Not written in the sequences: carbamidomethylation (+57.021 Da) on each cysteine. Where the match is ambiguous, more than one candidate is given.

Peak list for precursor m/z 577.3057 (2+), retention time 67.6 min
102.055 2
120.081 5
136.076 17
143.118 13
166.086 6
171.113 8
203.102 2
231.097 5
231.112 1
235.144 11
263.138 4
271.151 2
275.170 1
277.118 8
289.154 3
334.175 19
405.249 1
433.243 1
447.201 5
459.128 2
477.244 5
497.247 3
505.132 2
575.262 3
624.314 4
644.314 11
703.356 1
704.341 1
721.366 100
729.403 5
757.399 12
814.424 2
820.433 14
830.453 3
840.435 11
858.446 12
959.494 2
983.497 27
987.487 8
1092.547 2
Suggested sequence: TFLAKCLGPF
ID confidence: 75%
Next best: LGSHTPGAPAVF, probability 5%
More than one peptide fits the precursor and some of the fragments.
Fragment annotation (best match): 721.366 [b6+] | 166.086 [y1+] | 120.081 [imm F] | 263.138 [y2+] | 433.243 [b4+] | 703.356 [b6-H2O+] | 231.112 [b2-H2O+] | 405.249 [a4+] | 704.341 [b6-NH3+]

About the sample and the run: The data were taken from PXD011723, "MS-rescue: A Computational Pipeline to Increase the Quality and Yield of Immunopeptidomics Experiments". organism=Homo sapiens. The sample: strain: Jurkat; material: cells; health: T-cell acute lymphoblastic leukemia; treatment: lysis with Triton X-100; dose: 0.113% (w/v); detergent concentration: high relative to critical micelle concentration; extract: HLA class I immunoprecipitation (W6/32); fraction: pooled odd fractions. Protease digestion: not performed. Mass spectrometer used: Orbitrap Fusion Lumos.